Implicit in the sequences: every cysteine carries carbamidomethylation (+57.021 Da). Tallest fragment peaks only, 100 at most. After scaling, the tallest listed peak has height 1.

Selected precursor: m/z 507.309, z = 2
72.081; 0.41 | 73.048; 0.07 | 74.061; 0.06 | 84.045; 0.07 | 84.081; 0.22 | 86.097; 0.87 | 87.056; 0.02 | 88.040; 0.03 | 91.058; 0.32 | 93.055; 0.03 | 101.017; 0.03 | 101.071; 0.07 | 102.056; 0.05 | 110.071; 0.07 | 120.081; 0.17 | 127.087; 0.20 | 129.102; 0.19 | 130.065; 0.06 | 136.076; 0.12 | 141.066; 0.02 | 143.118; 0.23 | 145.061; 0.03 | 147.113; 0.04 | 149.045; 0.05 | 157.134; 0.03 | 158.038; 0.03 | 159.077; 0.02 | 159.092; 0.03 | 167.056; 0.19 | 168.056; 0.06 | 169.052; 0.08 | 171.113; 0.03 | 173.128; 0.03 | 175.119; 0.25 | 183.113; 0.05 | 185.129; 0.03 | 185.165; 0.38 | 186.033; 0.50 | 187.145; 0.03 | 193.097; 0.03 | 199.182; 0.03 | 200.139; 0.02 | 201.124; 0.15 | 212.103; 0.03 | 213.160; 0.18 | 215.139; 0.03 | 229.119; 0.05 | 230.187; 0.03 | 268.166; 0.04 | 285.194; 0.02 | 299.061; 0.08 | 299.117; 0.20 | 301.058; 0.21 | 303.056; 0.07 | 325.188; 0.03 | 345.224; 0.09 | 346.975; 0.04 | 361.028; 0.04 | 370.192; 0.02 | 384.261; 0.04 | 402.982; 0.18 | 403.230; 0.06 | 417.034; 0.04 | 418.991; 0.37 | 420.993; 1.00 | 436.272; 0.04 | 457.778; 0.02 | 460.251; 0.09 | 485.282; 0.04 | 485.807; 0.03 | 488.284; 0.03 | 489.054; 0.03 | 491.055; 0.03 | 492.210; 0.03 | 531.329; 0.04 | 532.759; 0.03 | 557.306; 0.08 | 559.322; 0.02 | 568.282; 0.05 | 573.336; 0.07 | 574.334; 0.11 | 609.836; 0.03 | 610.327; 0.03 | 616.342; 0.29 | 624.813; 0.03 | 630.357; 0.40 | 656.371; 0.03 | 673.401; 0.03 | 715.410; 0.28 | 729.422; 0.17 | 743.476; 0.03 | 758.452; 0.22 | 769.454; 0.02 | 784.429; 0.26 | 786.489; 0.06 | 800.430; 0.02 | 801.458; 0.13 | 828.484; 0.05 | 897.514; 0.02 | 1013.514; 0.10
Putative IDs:
  VLK[Carbamyl]GLDAVR | 0.90
Formula: C44H80N14O13
Monoisotopic mass: 1012.6029 Da
Explained intensity: 29%
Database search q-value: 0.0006
Protein: DNA gyrase subunit B (gyrB, Q9I7C2)
Protein positions: 14-22
Precursor neutral mass: 1012.603 Da
What each peak is:
175.12 y1
345.22 y3
460.25 y4
573.34 y5
630.36 y6
801.46 y7
457.78 y8²⁺
213.16 b2
384.26 b3
784.43 y7-NH3
897.51 y8-NH3
185.17 a2
72.08 V immonium
86.10 L/I immonium
88.04 D immonium

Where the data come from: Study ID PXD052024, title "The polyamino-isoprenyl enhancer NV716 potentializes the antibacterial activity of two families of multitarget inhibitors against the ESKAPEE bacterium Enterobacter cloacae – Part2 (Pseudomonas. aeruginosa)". Sample from Pseudomonas aeruginosa BWHPSA046. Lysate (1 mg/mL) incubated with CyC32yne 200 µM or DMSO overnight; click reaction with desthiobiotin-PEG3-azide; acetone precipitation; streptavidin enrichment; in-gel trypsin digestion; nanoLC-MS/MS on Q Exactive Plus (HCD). Sample conditions: strain: PAO1; material: total cell lysate; extract: streptavidin enrichment of desthiobiotin-clicked proteins. Digestion was done with trypsin. Data were collected on Q Exactive Plus. Fragments with a clear isotope pattern were recalculated as singly charged ions.